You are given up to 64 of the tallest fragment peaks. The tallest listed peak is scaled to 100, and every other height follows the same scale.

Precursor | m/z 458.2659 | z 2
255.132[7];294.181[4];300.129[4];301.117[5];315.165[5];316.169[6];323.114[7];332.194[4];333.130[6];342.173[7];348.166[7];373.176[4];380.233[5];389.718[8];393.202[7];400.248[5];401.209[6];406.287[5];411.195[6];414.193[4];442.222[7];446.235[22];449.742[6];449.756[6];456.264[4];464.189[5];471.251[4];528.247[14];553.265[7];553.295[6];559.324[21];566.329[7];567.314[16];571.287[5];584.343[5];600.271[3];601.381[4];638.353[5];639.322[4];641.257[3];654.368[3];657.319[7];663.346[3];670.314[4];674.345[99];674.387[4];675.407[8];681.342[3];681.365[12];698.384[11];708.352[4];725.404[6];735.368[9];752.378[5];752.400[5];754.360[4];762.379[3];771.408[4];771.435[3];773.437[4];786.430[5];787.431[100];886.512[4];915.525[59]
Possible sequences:
1. KLDLNNAK: 0.99
Mods: none | Elemental formula: C39H70N12O13 | Theoretical neutral mass: 914.5185 Da | Matched intensity: 61% | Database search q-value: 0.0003 | Stretches of unproven order: A7-K8
Fragment assignments:
ion	m/z
int NNA	300.13
y3-NH3	315.17
y3	332.19
y4	446.24
p-NH3++	449.76
y5	559.32
b5-H2O	566.33
b5-NH3	567.31
b5	584.34
y6-NH3	657.32
y6	674.35
b6-NH3	681.37
b6	698.38
b7-NH3	752.40
y7	787.43
p	915.53

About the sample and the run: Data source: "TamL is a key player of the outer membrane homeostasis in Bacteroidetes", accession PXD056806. Material from Flavobacterium johnsoniae was analysed. Sample conditions: medium: CYE medium. Digestion of the proteins employed trypsin. Instrument for these spectra: timsTOF Pro.